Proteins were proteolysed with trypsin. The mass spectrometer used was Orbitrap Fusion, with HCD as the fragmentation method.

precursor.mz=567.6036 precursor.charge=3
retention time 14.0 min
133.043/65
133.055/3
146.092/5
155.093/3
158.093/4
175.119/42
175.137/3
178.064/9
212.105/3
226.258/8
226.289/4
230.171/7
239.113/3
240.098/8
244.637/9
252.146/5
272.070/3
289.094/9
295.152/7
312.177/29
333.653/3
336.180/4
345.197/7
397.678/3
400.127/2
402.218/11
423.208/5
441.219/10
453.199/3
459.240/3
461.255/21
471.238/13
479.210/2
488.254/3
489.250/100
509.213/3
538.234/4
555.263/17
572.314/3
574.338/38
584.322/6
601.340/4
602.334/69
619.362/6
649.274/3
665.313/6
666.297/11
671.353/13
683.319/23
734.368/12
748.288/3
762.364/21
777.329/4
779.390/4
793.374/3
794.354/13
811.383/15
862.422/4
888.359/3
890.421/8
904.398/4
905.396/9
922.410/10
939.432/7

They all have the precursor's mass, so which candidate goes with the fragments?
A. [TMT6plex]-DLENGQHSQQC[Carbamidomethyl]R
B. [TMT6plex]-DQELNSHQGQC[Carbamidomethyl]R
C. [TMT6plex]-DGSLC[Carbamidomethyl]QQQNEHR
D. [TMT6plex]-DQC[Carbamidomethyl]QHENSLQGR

The answer is C, [TMT6plex]-DGSLC[Carbamidomethyl]QQQNEHR.

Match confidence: confident
What each peak is: 175.119 (y1) | 312.177 (y2) | 441.219 (y3) | 555.263 (y4) | 683.319 (y5) | 811.383 (y6) | 939.432 (y7) | 345.197 (b1) | 402.218 (b2) | 489.250 (b3) | 602.334 (b4) | 762.364 (b5) | 890.421 (b6) | 158.093 (y1-NH3) | 295.152 (y2-NH3) | 423.208 (y3-H2O) | 538.234 (y4-NH3) | 665.313 (y5-H2O) | 666.297 (y5-NH3) | 333.653 (y5-NH3++) | 793.374 (y6-H2O) | 794.354 (y6-NH3) | 397.678 (y6-NH3++) | 922.410 (y7-NH3) | 471.238 (b3-H2O) | 584.322 (b4-H2O) | 461.255 (a3) | 574.338 (a4) | 734.368 (a5) | 862.422 (a6) | 289.094 (int C[Carbamidomethyl]Q) | 509.213 (int QNEH) | 133.043 (C(cam) immonium) | 230.171 (cleaved tag)